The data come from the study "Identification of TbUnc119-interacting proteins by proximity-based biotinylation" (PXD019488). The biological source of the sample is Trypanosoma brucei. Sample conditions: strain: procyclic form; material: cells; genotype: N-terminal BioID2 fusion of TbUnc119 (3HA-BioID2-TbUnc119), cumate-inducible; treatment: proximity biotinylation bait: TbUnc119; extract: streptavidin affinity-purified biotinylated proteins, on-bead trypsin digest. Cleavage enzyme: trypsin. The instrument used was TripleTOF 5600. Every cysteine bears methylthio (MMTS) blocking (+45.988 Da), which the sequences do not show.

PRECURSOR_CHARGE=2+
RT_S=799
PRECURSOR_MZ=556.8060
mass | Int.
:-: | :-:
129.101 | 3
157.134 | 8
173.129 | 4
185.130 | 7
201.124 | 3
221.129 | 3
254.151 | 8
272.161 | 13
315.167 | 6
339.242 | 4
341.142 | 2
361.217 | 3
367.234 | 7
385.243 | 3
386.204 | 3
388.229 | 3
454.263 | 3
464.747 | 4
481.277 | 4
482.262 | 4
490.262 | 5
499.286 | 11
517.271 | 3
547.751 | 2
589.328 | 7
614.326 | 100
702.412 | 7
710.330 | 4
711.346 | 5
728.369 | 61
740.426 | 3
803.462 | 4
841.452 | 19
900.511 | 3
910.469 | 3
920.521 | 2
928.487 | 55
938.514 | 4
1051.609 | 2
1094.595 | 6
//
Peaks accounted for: 388.229 y3, 517.271 y4, 614.326 y5, 728.369 y6, 841.452 y7, 928.487 y8, 464.747 y8^2+, 185.130 b2, 272.161 b3, 385.243 b4, 499.286 b5, 711.346 y6-17, 910.469 y8-18, 254.151 b3-18, 367.234 b4-18, 481.277 b5-18, 482.262 b5-17, 157.134 a2, 173.129 internal-LS-28, 201.124 internal-LS, 315.167 internal-SLN
Potential peptides:
  ALSLNPENVR (confidence 99%)
Modified residues: none
Chemical formula: C47H81N15O16
Calculated monoisotopic mass: 1111.5986 Da
Explained intensity: 82%
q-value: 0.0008
Organism: Trypanosoma brucei
Precursor neutral mass: 1111.597 Da
Residues the ladder does not order: A1-L2, N8-R10